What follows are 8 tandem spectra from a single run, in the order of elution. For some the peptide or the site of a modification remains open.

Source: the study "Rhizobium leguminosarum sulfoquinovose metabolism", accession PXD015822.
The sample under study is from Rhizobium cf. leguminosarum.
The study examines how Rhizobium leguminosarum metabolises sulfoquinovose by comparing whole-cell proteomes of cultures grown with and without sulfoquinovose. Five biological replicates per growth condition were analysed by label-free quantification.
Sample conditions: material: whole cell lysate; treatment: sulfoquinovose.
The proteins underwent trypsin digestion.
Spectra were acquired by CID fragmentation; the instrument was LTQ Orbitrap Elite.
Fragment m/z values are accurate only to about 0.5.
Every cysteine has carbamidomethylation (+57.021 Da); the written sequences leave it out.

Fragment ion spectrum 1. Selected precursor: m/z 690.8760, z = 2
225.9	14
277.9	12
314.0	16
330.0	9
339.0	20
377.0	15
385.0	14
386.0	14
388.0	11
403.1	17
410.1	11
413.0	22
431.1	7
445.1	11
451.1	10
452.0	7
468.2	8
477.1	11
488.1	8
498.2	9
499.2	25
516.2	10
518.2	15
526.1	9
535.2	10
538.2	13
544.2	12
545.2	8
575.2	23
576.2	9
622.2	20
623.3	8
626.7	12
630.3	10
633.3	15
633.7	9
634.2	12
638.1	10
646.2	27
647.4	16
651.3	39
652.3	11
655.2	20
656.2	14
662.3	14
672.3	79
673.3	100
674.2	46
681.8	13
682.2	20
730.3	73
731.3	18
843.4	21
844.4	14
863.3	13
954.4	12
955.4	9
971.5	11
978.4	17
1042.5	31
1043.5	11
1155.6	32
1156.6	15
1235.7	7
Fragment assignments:
403.1 y3
518.2 y4
633.3 y5
730.3 y6
843.4 y7
971.5 y8
1042.5 y9
1155.6 y10
225.9 b2
339.0 b3
410.1 b4
538.2 b5
651.3 b6
863.3 b8
978.4 b9
954.4 y8-NH3
681.8 p-H2O^2
652.3 b6 M+1
844.4 y7 M+1
1043.5 y9 M+1
1156.6 y10 M+1
Plausible peptides:
#1 PQLAQLPDDQKK	confident, 99%
Chemical formula: C60H101N17O20
Error: -2.5 ppm
Explained intensity: 36%
Cleavage: one end was not made by the enzyme

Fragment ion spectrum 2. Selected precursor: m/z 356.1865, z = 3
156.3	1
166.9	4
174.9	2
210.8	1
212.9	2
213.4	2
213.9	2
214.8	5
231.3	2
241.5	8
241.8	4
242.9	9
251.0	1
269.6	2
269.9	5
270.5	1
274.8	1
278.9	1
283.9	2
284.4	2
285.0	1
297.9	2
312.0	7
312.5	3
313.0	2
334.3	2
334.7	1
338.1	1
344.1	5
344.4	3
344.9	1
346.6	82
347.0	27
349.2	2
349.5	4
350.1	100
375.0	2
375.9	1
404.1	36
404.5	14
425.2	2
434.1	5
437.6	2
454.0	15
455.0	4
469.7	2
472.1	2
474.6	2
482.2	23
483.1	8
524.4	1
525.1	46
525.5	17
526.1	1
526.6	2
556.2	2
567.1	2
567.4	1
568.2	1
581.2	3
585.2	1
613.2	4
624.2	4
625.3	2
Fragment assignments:
174.9 y1
312.0 y2
425.2 y3
482.2 y4
241.5 y4^2
346.6 y6^2
404.1 y7^2
375.0 b3
472.1 b4
242.9 b2-NH3
454.0 b4-H2O
350.1 p-H2O^3
455.0 b4-H2O M+1
483.1 y4 M+1
Plausible peptides:
#1 QMDPLGIHR	confident, 99%
Chemical formula: C45H75N15O13S
Error: -1.2 ppm
Explained intensity: 59%
Cleavage: one end was not made by the enzyme

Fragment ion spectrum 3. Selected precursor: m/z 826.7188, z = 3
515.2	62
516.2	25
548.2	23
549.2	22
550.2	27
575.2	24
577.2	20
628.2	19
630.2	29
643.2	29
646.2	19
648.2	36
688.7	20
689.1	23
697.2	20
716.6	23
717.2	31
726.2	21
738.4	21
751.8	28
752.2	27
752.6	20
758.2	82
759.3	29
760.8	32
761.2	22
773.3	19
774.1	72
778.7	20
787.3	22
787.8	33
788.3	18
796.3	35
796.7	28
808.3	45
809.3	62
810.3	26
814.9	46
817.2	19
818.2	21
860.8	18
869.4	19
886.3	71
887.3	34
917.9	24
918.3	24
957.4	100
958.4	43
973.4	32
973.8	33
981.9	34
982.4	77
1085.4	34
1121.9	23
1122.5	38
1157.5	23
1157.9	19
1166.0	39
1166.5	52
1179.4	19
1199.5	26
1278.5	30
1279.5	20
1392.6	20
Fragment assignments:
515.2 y5
643.2 y6
758.2 y7
886.3 y8
957.4 y9
1085.4 y11
1199.5 y12
1122.5 y21^2
1179.4 b10
1278.5 b11
1392.6 b12
697.2 b12^2
760.8 b14^2
796.3 b15^2
860.8 b16^2
918.3 b17^2
982.4 b18^2
1166.5 b22^2
548.2 b5-H2O
751.8 b14-H2O^2
787.3 b15-H2O^2
516.2 y5 M+1
759.3 y7 M+1
887.3 y8 M+1
958.4 y9 M+1
1279.5 b11 M+1
Plausible peptides:
#1 SFTDDQLDKEVNGAAQDQPDGVK picked at isotope +1	probable, 85%
#2 SFTDDQLDKEVN[Deamidated]GAAQDQPDGVK	unlikely, 10%
Either deamidation, or the instrument picked a heavier isotope.
Chemical formula: C103H161N29O42
Explained intensity: 48%

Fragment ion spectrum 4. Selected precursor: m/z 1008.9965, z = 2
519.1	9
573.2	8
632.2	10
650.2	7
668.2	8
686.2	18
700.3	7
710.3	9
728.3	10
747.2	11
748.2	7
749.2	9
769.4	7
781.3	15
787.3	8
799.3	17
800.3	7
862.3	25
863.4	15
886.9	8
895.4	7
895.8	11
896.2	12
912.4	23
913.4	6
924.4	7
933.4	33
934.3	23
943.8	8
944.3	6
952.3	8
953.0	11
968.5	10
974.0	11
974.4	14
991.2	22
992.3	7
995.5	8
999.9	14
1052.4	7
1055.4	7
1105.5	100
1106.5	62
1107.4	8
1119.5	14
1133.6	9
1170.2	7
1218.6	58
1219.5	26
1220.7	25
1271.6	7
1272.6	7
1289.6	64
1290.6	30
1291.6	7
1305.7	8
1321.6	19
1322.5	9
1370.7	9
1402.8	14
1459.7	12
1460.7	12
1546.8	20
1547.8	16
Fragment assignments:
519.1 y5
632.2 y6
747.2 y7
862.3 y8
933.4 y9
1105.5 y11
1218.6 y12
1289.6 y13
1402.8 y14
1459.7 y15
1546.8 y16
895.8 y18^2
728.3 b7
799.3 b8
912.4 b9
1271.6 y13-H2O
886.9 y18-H2O^2
710.3 b7-H2O
895.4 b9-NH3
995.5 b10-H2O
700.3 a7
999.9 p-H2O^2
748.2 y7 M+1
800.3 b8 M+1
863.4 y8 M+1
913.4 b9 M+1
934.3 y9 M+1
1106.5 y11 M+1
1219.5 y12 M+1
1290.6 y13 M+1
1460.7 y15 M+1
1547.8 y16 M+1
Plausible peptides:
#1 ILN[Deamidated]ESGLAITAADDLDDAAK	probable, 90%
Chemical formula: C85H141N21O35
Error: -5.7 ppm
Explained intensity: 67%

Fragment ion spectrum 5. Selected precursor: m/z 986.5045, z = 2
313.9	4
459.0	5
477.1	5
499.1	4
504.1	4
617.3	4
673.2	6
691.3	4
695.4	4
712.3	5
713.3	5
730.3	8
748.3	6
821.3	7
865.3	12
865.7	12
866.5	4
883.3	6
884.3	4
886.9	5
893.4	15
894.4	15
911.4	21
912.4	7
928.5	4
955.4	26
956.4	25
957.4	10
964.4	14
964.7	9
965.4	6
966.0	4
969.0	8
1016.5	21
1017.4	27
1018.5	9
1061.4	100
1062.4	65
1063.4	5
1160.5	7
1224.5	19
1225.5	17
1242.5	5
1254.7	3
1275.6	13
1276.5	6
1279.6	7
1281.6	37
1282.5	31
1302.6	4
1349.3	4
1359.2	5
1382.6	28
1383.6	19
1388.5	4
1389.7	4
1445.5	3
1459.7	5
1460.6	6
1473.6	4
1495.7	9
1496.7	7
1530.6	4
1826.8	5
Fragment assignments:
504.1 y4
617.3 y5
964.4 y8
1061.4 y9
1224.5 y10
1281.6 y11
1382.6 y12
1495.7 y13
477.1 b4
691.3 b6
748.3 b7
911.4 b8
1254.7 b11
673.2 b6-H2O
730.3 b7-H2O
893.4 b8-H2O
894.4 b8-NH3
883.3 a8
912.4 b8 M+1
1062.4 y9 M+1
1225.5 y10 M+1
1282.5 y11 M+1
1383.6 y12 M+1
1496.7 y13 M+1
Plausible peptides:
#1 SLLYLTGYPDMTIEDLK	confident, 99%
Chemical formula: C90H142N18O29S
Error: +1.7 ppm
Explained intensity: 59%
Cleavage: one end was not made by the enzyme

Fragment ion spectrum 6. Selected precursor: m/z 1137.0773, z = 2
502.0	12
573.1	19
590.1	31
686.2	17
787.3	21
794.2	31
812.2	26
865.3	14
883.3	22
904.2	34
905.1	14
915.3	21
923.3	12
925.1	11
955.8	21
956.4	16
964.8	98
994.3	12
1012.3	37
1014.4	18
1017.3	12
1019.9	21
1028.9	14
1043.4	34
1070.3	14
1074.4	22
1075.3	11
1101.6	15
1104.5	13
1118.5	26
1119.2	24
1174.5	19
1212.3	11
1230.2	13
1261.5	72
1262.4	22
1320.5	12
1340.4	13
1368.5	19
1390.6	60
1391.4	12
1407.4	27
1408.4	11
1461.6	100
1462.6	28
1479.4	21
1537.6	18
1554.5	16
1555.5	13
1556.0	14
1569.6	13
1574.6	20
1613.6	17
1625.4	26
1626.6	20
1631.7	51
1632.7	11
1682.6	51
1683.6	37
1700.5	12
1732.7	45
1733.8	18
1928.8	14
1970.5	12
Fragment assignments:
502.0 y5
573.1 y6
686.2 y7
787.3 y8
915.3 y9
1043.4 y10
1174.5 y11
1261.5 y12
1390.6 y13
1461.6 y14
1574.6 y15
1631.7 y16
1732.7 y17
1928.8 y19
964.8 y19^2
1028.9 y20^2
812.2 b8
883.3 b9
1012.3 b10
1019.9 y20-H2O^2
794.2 b8-H2O
865.3 b9-H2O
994.3 b10-H2O
1212.3 b12-H2O
1340.4 b13-H2O
1569.6 b15-H2O
1682.6 b16-H2O
1262.4 y12 M+1
1391.4 y13 M+1
1462.6 y14 M+1
1632.7 y16 M+1
1683.6 b16-H2O M+1
1733.8 y17 M+1
Plausible peptides:
#1 N[Deamidated]TQPVTGIAESMQQTLAQAGVK	probable, 95%
Chemical formula: C95H161N27O35S
Error: +1.4 ppm
Explained intensity: 65%

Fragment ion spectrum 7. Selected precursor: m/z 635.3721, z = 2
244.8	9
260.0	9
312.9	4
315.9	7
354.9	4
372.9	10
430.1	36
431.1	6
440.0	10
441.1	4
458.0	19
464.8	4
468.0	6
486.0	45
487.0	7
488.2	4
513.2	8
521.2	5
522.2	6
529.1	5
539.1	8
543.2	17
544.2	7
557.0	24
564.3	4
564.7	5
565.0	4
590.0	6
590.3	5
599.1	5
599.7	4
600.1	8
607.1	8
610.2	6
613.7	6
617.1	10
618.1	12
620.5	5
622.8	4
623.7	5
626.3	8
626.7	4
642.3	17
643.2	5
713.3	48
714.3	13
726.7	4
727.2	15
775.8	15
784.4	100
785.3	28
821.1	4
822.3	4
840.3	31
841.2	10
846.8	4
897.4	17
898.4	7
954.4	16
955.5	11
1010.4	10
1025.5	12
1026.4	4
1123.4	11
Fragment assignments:
260.0 y2
430.1 y4
543.2 y5
642.3 y6
713.3 y7
784.4 y8
897.4 y9
954.4 y10
1025.5 y11
513.2 y11^2
244.8 b2
315.9 b3
372.9 b4
486.0 b5
557.0 b6
727.2 b8
840.3 b9
1010.4 b11
1123.4 b12
354.9 b4-H2O
468.0 b5-H2O
539.1 b6-H2O
610.2 b7-H2O
458.0 a5
529.1 a6
600.1 a7
626.3 p-H2O^2
431.1 y4 M+1
487.0 b5 M+1
544.2 y5 M+1
643.2 y6 M+1
714.3 y7 M+1
785.3 y8 M+1
841.2 b9 M+1
898.4 y9 M+1
955.5 y10 M+1
1026.4 y11 M+1
Plausible peptides:
#1 N[Deamidated]EAGIAAVLGILK	confident, 99%
Chemical formula: C57H100N14O18
Error: -3.4 ppm
Explained intensity: 79%

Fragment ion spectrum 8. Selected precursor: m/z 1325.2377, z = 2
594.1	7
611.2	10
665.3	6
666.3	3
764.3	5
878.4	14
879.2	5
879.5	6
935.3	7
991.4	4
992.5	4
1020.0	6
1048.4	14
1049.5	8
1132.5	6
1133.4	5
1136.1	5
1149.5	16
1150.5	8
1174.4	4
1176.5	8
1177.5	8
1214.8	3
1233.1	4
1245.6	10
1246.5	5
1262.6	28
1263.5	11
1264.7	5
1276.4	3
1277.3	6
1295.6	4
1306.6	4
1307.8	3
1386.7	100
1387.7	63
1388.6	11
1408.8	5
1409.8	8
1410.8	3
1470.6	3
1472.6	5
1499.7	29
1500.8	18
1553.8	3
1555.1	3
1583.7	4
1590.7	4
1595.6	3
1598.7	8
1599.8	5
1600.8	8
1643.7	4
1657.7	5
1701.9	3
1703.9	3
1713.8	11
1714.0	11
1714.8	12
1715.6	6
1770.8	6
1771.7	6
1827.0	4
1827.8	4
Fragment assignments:
665.3 y5
764.3 y6
878.4 y7
991.4 y8
1048.4 y9
1176.5 y10
1386.7 y12
1499.7 y13
1598.7 y14
1713.8 y15
1827.0 y16
611.2 b6
935.3 b9
1149.5 b11
1262.6 b12
1472.6 b14
1600.8 b15
1657.7 b16
1770.8 b17
1132.5 b11-NH3
1245.6 b12-NH3
666.3 y5 M+1
879.2 y7 M+1
1049.5 y9 M+1
1133.4 b11-NH3 M+1
1150.5 b11 M+1
1246.5 b12-NH3 M+1
1263.5 b12 M+1
1387.7 y12 M+1
1500.8 y13 M+1
1599.8 y14 M+1
1771.7 b17 M+1
1827.8 y16 M+1
Plausible peptides:
#1 LAAQNIPNIDVLPIQGINVYDIVR picked at isotope +1	likely, 65%
#2 LAAQNIPNIDVLPIQGIN[Deamidated]VYDIVR	unlikely, 20%
Either deamidation, or the instrument picked a heavier isotope.